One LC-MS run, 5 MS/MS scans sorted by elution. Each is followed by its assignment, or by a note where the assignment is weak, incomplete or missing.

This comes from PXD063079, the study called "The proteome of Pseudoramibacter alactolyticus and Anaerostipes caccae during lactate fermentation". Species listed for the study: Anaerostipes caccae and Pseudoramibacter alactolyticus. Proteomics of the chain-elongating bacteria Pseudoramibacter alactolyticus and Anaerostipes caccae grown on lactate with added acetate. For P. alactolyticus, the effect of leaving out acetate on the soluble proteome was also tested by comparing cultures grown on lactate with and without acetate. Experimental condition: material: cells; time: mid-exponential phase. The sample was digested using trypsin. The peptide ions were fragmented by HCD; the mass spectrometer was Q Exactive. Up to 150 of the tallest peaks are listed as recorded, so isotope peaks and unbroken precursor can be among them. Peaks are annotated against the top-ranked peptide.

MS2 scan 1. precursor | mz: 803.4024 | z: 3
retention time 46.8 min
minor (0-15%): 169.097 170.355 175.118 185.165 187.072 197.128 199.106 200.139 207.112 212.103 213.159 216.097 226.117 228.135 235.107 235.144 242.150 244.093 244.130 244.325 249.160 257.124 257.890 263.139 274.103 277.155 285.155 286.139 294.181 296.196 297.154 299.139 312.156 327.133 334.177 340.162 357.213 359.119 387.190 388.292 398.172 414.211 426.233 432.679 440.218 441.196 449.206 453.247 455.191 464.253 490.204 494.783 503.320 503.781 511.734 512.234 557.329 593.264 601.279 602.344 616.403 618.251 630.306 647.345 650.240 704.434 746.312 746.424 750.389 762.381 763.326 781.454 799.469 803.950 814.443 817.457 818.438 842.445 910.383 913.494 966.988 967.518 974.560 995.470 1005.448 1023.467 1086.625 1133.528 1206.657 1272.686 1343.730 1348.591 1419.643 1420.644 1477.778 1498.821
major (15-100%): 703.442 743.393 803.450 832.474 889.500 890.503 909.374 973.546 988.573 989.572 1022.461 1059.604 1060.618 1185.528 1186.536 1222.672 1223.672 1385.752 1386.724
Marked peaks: internal GE at 187.072; internal YA-28 at 207.112; internal DQ-28 at 216.097; internal AVG at 228.135; internal YA at 235.107; internal DQ at 244.093; internal KD at 244.130; internal YI-28 at 249.160; internal QQ at 257.124; internal GES at 274.103; internal YI at 277.155; internal VGE at 286.139; internal YY-28 at 299.139; internal YY at 327.133; internal YAV at 334.177; internal IDK at 357.213; internal DDQ at 359.119; internal GESI at 387.190; y3 at 388.292; internal YYA at 398.172; internal YIY at 440.218; b7^2 at 455.191; b4 at 490.204; y9^2 at 494.783; y4 at 503.320; b8^2 at 511.734; b8^2 iso1 at 512.234; b9^2 at 593.264; y5 at 616.403; b5 at 618.251; y6 at 703.442; b6 at 746.312; y7 at 832.474; y8 at 889.500; y8 iso1 at 890.503; b7 at 909.374; b7 iso1 at 910.383; y9 at 988.573; y9 iso1 at 989.572; b8-17 at 1005.448; b8 at 1022.461; b8 iso1 at 1023.467; y10 at 1059.604; b9 at 1185.528; b9 iso1 at 1186.536; y11 at 1222.672; y11 iso1 at 1223.672; b10 at 1348.591; y12 at 1385.752; b11 at 1419.643; b11 iso1 at 1420.644; y13 at 1498.821
Ranked matches:
1) MKDDQQYIYYAVGESIDKIK isolated at M+1 (confidence 99%)
Theoretical neutral mass: 2406.1777 Da
Intensity explained: 62%
Bond coverage: 14 of 19
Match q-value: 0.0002
Residues whose order the peaks leave open: M1-D4, K18-K20

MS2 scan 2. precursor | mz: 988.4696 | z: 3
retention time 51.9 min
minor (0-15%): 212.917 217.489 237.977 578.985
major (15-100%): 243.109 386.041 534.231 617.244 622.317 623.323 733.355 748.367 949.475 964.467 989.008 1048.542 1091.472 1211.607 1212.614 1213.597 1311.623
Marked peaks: b3 at 243.109; y5 at 622.317; y5 iso1 at 623.323; y6-17 at 733.355; y8 at 949.475; y9 at 1048.542; y10 at 1211.607; y10 iso1 at 1212.614
Ranked matches:
1) GGQIDYIMTDEPVANFYVAQQPNTYK isolated at M+1 (confidence 55%)
2) something else (confidence 45%)

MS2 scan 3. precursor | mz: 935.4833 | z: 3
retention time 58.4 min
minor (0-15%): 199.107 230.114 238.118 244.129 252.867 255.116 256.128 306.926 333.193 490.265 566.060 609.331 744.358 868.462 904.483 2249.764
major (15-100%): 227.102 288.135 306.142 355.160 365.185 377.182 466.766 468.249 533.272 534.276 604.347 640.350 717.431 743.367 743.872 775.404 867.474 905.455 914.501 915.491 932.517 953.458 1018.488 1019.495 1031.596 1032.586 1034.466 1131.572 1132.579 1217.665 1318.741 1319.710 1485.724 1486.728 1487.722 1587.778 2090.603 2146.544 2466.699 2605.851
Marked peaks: internal TP at 199.107; internal PE at 227.102; internal PAS-18 at 238.118; internal PAS at 256.128; internal WT at 288.135; internal GTF at 306.142; internal PEQ at 355.160; y3 at 365.185; b9^2 at 466.766; internal PEQI at 468.249; y5 at 533.272; y5 iso1 at 534.276; b6 at 604.347; b11^2 at 609.331; b7 at 717.431; y13^2 at 743.367; y13^2 iso1 at 743.872; y7 at 775.404; b9-18 at 914.501; b9-17 at 915.491; b9 at 932.517; y9 at 1018.488; y9 iso1 at 1019.495; b10 at 1031.596; y10 at 1131.572; y10 iso1 at 1132.579; b11 at 1217.665; y13 at 1485.724; y13 iso1 at 1486.728; y13 iso2 at 1487.722
Ranked matches:
1) KGGTFLLNTVWTPEQINEELPASMK isolated at M+1 (confidence 90%)
Theoretical neutral mass: 2802.4262 Da
Intensity explained: 69%
Bond coverage: 11 of 24
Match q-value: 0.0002
Residues whose order the peaks leave open: K1-L6, N8-T9, P13-Q15, N17-E18, E19-L20, P21-A22, S23-K25

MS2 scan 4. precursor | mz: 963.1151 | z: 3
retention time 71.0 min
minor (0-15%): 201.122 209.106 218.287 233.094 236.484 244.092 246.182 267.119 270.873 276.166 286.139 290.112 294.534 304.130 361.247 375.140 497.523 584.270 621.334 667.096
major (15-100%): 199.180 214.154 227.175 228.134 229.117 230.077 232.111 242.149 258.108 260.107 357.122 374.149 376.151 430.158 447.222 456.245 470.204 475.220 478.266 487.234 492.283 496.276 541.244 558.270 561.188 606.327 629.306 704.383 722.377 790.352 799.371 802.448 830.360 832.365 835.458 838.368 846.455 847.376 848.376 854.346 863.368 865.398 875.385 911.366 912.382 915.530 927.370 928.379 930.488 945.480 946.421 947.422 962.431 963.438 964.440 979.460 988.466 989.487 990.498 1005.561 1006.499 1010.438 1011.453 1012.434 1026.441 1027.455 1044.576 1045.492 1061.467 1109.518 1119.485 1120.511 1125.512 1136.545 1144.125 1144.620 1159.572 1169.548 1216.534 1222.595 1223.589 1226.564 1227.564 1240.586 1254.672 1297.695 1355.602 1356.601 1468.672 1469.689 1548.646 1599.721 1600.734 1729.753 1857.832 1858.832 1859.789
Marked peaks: a2 at 199.180; b2 at 227.175; y2 at 246.182; internal DPY at 376.151; b4 at 456.245; internal PYDV at 475.220; y4-18 at 478.266; y4 at 496.276; y6 at 704.383; y8 at 846.455; y9-18 at 988.466; y10 at 1169.548; y11 at 1226.564; y11 iso1 at 1227.564; y12 at 1355.602; y12 iso1 at 1356.601; y13 at 1468.672; y14 at 1599.721; y14 iso1 at 1600.734; y16 at 1857.832; y16 iso1 at 1858.832
Ranked matches:
1) LINDPYDVVEEMLEGYC[+57.0215]AAHASYVK isolated at M+1 (confidence 90%)
2) LIN[+0.9840]DPYDVVEEMLEGYC[+57.0215]AAHASYVK (confidence 5%)
The extra dalton could be deamidation or an isotope peak.
Theoretical neutral mass: 2885.3252 Da
Intensity explained: 24%
Bond coverage: 12 of 24
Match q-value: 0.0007
Residues whose order the peaks leave open: N3-D4, P5-V9, Y16-C17, H20-A21, S22-Y23, V24-K25

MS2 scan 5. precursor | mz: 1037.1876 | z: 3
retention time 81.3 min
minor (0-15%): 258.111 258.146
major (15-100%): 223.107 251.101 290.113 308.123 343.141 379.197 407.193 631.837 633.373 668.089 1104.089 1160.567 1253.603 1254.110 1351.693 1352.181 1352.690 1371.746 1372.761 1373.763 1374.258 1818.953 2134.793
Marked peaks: a2 at 223.107; b2 at 251.101; b3-18 at 290.113; b3 at 308.123; a4 at 379.197; b4 at 407.193; y5 at 633.373; y20^2 at 1160.567; y21^2 at 1253.603; y21^2 iso1 at 1254.110; y23^2 at 1351.693; y12 at 1371.746; y12 iso1 at 1372.761; y12 iso2 at 1373.763; y15 at 1818.953
Ranked matches:
1) YSGVPVWN[+0.9840]GLTDFYHPTQILADMLTIR isolated at M+1 (confidence 90%)
Theoretical neutral mass: 3107.5426 Da
Intensity explained: 66%
Bond coverage: 8 of 26
Residues whose order the peaks leave open: Y1-S2, P5-V6, N8-D12, F13-H15, P16-D22, M23-R27